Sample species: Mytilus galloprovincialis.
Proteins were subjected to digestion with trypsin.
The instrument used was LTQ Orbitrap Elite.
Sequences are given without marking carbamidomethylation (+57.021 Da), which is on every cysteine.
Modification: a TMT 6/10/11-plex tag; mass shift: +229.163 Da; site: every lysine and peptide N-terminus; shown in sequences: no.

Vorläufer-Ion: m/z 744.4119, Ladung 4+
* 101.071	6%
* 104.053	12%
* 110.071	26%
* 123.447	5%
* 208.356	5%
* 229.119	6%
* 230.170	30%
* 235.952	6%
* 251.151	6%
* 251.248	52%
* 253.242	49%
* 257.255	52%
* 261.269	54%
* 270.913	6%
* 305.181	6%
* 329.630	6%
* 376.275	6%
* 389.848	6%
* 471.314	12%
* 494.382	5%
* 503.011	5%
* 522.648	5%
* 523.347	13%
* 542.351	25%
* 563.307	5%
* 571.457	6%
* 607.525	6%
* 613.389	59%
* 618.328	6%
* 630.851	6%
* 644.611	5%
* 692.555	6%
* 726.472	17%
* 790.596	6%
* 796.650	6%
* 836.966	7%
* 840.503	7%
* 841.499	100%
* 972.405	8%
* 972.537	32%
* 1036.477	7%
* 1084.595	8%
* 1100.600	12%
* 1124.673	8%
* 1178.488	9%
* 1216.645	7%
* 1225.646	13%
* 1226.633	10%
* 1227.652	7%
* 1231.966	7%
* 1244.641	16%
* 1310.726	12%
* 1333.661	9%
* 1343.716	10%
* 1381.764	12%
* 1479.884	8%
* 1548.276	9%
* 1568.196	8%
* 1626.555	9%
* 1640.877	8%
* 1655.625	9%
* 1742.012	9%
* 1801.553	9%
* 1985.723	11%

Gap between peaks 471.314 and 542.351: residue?
The gap comes to 71.037. The residue that fits is alanine (A), residue mass 71.037.

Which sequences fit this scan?
LQAALDMQSGVLHAADEKDFK
P(correct): 99%

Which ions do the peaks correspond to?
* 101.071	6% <Imm-Q>
* 104.053	12% <Imm-M>
* 110.071	26% <Imm-H>
* 123.447	5% <?>
* 208.356	5% <?>
* 229.119	6% <int(LD)>
* 230.170	30% <intact tag>
* 235.952	6% <?>
* 251.151	6% <int(LH)>
* 251.248	52% <?>
* 253.242	49% <?>
* 257.255	52% <?>
* 261.269	54% <?>
* 270.913	6% <?>
* 305.181	6% <?>
* 329.630	6% <?>
* 376.275	6% <y1>
* 389.848	6% <?>
* 471.314	12% <b2>
* 494.382	5% <?>
* 503.011	5% <?>
* 522.648	5% <?>
* 523.347	13% <y2>
* 542.351	25% <b3>
* 563.307	5% <?>
* 571.457	6% <?>
* 607.525	6% <?>
* 613.389	59% <b4>
* 618.328	6% <?>
* 630.851	6% <?>
* 644.611	5% <?>
* 692.555	6% <?>
* 726.472	17% <b5>
* 790.596	6% <?>
* 796.650	6% <?>
* 836.966	7% <?>
* 840.503	7% <?>
* 841.499	100% <b6>
* 972.405	8% <?>
* 972.537	32% <b7>
* 1036.477	7% <?>
* 1084.595	8% <?>
* 1100.600	12% <b8>
* 1124.673	8% <y5>
* 1178.488	9% <?>
* 1216.645	7% <?>
* 1225.646	13% <?>
* 1226.633	10% <b19++>
* 1227.652	7% <?>
* 1231.966	7% <?>
* 1244.641	16% <b10>
* 1310.726	12% <y7>
* 1333.661	9% <?>
* 1343.716	10% <b11>
* 1381.764	12% <y8>
* 1479.884	8% <?>
* 1548.276	9% <?>
* 1568.196	8% <?>
* 1626.555	9% <?>
* 1640.877	8% <?>
* 1655.625	9% <?>
* 1742.012	9% <?>
* 1801.553	9% <?>
* 1985.723	11% <?>